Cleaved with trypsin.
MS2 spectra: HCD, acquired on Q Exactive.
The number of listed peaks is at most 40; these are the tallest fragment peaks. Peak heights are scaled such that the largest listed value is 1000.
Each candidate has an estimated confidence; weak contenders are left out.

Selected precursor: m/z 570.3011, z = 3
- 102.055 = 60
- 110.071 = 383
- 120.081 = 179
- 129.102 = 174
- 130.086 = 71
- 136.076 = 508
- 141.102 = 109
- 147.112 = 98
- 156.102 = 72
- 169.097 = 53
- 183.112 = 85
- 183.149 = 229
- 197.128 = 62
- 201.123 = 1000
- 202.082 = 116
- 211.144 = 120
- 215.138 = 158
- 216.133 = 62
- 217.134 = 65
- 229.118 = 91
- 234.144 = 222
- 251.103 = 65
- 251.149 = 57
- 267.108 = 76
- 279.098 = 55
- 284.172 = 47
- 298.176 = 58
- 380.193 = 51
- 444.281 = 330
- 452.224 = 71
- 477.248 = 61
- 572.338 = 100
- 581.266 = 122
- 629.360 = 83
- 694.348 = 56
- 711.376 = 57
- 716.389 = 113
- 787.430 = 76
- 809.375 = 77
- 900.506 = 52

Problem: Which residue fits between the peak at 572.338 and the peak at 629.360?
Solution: gap=57.022; residue=glycine (G); residue mass=57.021

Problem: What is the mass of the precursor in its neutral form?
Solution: It comes to 1707.881 Da, via (m/z − 1.00728) × 3.

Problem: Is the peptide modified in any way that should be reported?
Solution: No.

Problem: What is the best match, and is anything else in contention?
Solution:
- DLSNLHEIASGGAPLSK	99%

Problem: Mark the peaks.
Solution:
147.112 y1
234.144 y2
444.281 y4
572.338 y6
629.360 y7
716.389 y8
787.430 y9
900.506 y10
229.118 b2
809.375 b7
129.102 y1-H2O
130.086 y1-NH3
216.133 y2-H2O
201.123 a2
141.102 AP-CO internal
169.097 AP internal
183.149 PL-CO internal
202.082 SN internal
211.144 PL internal
251.149 LH internal
267.108 HE internal
298.176 PLS internal
380.193 LHE internal
452.224 SNLH internal
102.055 imm E
110.071 imm H

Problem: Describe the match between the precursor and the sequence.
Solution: m/z (calc) = 570.3003; error = +1.3 ppm.

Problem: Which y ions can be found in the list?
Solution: y1, y2, y4, y6, y7, y8, y9 and y10.

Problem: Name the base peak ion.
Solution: For m/z 201.123, the assignment is a2: the first 2 residues (DL), charge 1+, minus CO.

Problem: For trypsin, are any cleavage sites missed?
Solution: No, none.